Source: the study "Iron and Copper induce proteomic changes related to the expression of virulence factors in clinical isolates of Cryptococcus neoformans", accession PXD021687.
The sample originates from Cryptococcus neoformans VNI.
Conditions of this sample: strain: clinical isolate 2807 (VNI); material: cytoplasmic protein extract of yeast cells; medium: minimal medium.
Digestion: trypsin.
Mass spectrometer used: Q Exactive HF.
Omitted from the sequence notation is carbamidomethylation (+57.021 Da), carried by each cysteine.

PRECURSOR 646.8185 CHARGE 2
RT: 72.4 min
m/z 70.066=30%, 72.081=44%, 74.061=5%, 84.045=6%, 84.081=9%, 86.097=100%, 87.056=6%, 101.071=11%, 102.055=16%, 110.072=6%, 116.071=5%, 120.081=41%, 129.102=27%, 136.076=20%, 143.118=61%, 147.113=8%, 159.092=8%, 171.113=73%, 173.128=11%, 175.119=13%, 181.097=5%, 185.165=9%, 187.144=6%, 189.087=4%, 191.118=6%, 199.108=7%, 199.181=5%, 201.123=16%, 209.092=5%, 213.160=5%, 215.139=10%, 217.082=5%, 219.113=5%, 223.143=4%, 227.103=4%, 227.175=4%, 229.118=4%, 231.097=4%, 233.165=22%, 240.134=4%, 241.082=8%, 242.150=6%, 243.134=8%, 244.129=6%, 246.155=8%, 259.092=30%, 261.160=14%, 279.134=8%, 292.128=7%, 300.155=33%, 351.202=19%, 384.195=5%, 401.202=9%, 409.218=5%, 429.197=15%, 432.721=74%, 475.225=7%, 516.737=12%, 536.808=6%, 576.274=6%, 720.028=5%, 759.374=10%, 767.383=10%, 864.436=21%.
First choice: GLEEPPFNAYR - 0.99
Elemental formula: C59H85N15O18; Theoretical neutral mass: 1291.6197 Da; Precursor mass error: +2.1 ppm; Intensity explained: 63%; Bonds covered: 6 of 10; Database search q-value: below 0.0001; Protein match: Cupin 2 conserved barrel domain-containing protein (CNAG_03999, J9VLP1); Location: 154-164
What each peak is:
m/z 70.066=30% imm P, 72.081=44% n/a, 74.061=5% n/a, 84.045=6% imm E-H2O, 84.081=9% n/a, 86.097=100% imm L/I, 87.056=6% imm N, 101.071=11% n/a, 102.055=16% imm E, 110.072=6% n/a, 116.071=5% n/a, 120.081=41% imm F, 129.102=27% n/a, 136.076=20% imm Y, 143.118=61% a(2), 147.113=8% n/a, 159.092=8% n/a, 171.113=73% b(2), 173.128=11% n/a, 175.119=13% y(1), 181.097=5% n/a, 185.165=9% n/a, 187.144=6% n/a, 189.087=4% n/a, 191.118=6% n/a, 199.108=7% EP-CO internal, 199.181=5% n/a, 201.123=16% n/a, 209.092=5% EP-H2O internal, 213.160=5% n/a, 215.139=10% LE-CO internal, 217.082=5% n/a, 219.113=5% n/a, 223.143=4% n/a, 227.103=4% EP internal, 227.175=4% n/a, 229.118=4% n/a, 231.097=4% EE-CO internal, 233.165=22% n/a, 240.134=4% n/a, 241.082=8% EE-H2O internal, 242.150=6% n/a, 243.134=8% LE internal, 244.129=6% n/a, 246.155=8% n/a, 259.092=30% EE internal, 261.160=14% n/a, 279.134=8% n/a, 292.128=7% n/a, 300.155=33% b(3), 351.202=19% n/a, 384.195=5% y(6)++, 401.202=9% a(4), 409.218=5% y(3), 429.197=15% b(4), 432.721=74% y(7)++, 475.225=7% n/a, 516.737=12% n/a, 536.808=6% n/a, 576.274=6% n/a, 720.028=5% n/a, 759.374=10% n/a, 767.383=10% y(6), 864.436=21% y(7).